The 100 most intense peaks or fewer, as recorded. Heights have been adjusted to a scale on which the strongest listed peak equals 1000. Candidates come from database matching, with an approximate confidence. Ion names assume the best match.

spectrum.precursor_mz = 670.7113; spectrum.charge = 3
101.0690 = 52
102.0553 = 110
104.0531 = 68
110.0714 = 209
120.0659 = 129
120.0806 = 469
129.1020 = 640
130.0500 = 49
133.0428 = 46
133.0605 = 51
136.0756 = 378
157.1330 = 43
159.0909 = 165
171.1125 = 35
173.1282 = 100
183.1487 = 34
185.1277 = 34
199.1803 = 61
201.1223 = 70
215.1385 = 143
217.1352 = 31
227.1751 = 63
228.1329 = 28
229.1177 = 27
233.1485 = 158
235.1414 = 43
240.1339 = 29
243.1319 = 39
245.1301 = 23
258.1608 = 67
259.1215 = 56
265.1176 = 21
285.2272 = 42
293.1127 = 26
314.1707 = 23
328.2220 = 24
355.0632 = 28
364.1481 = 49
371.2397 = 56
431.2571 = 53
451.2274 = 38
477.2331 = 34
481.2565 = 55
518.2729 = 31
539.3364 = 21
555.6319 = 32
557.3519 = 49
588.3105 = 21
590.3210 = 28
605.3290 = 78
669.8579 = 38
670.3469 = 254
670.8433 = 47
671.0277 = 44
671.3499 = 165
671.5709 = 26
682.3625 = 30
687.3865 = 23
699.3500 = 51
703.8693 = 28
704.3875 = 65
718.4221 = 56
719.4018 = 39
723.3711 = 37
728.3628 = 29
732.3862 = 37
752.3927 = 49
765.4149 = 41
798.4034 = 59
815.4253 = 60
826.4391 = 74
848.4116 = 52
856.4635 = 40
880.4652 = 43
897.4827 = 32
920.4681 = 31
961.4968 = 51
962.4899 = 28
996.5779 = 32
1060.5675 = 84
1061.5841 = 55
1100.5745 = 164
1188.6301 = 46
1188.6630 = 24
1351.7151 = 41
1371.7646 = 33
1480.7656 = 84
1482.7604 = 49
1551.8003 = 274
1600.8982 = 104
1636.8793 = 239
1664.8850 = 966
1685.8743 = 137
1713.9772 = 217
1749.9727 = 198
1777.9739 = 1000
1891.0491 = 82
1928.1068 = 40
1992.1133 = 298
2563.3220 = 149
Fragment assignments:
120.0659 y(1) +T
233.1485 y(2) +L
848.4116 b(7)
961.4968 b(8) +I
481.2565 b(8)²⁺
1060.5675 b(9) +V
1188.6630 b(10) +K
1351.7151 b(11) +Y
1480.7656 b(12) +E
1551.8003 b(13) +A
1664.8850 b(14) +L
1777.9739 b(15) +L
1891.0491 b(16) +L
102.0553 y(1)-H2O
215.1385 y(2)-H2O
328.2220 y(3)-H2O
1713.9772 b(15)-CH4SO
1749.9727 a(15)
314.1707 EAL internal
364.1481 YEA internal
477.2331 YEAL internal
104.0531 M immonium
136.0756 Y immonium
Proposed peptide: SKKM[+15.9949]VEEIVKYEALLLT
Estimated confidence: 99%
Elemental formula: C91H156N20O28S
Monoisotopic mass: 2009.1119 Da
Precursor error: +0.1 ppm
Intensity explained: 42%
Bond coverage: 10 of 16
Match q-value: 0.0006
From protein: Fibrinogen gamma chain (Fgg, Q8VCM7)
Position in protein: 111-127
Precursor neutral mass: 2009.112 Da

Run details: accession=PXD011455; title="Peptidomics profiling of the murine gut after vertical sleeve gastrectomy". Biological source: Mus musculus. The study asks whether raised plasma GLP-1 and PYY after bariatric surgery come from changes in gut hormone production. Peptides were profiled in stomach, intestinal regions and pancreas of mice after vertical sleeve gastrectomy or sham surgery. Conditions of this sample: extract: 80% acetonitrile supernatant, HLB solid phase extraction, reduced and alkylated peptides. Enzyme: none (no digestion step). Instrument | Q Exactive.